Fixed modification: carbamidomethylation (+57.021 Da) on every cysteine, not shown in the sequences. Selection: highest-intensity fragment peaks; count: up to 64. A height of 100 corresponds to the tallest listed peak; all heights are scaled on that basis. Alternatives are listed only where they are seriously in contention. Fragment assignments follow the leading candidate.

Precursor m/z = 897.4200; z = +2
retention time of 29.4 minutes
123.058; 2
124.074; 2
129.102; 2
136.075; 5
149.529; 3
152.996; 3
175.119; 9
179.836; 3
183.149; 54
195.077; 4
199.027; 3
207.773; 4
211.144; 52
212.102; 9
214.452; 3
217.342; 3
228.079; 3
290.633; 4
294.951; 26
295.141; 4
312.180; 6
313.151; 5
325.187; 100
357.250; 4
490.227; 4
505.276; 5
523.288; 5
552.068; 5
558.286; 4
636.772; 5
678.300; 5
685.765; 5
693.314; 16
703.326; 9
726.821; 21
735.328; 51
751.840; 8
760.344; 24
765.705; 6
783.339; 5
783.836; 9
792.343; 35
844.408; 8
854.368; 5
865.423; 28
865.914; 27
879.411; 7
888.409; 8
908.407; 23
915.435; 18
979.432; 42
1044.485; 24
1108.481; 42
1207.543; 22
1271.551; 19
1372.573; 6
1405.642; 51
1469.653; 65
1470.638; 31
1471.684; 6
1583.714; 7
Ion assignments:
| m/z | ion |
|---|---|
| 325.187 | b3 |
| 1469.653 | y12 |
| 183.149 | a2 |
| 211.144 | b2 |
| 1405.642 | y12-CH4SO |
| 735.328 | y12++ |
| 979.432 | y8 |
| 1108.481 | y9 |
| 792.343 | y13++ |
| 865.423 | precursor-CH4SO++ |
| 1044.485 | y9-CH4SO |
| 908.407 | y7 |
| 1207.543 | y10-CH4SO |
| 726.821 | y12-NH3++ |
| 1271.551 | y10 |
| 693.314 | y5 |
| 175.119 | y1 |
| 703.326 | y12-CH4SO++ |
| 783.836 | y13-NH3++ |
| 212.102 | int NP |
| 888.409 | precursor-H2O++ |
| 844.408 | y7-CH4SO |
| 1583.714 | y13 |
| 1372.573 | y11 |
| 312.180 | y2 |
| 783.339 | y13-H2O++ |
| 313.151 | int NPT |
| 523.288 | b5 |
| 678.300 | y11-NH3++ |
| 505.276 | b5-H2O |
| 136.075 | imm Y |
| 295.141 | int NPT-H2O |
| 490.227 | y8++ |
Proposed peptides: {"PINPTYEATNAM(+15.99)YHR": "99%"}
Mods: oxidation on M12
Chemical formula: C78H116N22O25S
Calculated mass: 1792.8203 Da
Mass error: +2.9 ppm
Bonds covered: 10 of 14
From protein: Proline dehydrogenase 1, mitochondrial (PRODH, O43272)
Precursor neutral mass: 1792.825 Da

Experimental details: Sample origin: Homo sapiens. Tandem mass spectra were obtained by HCD.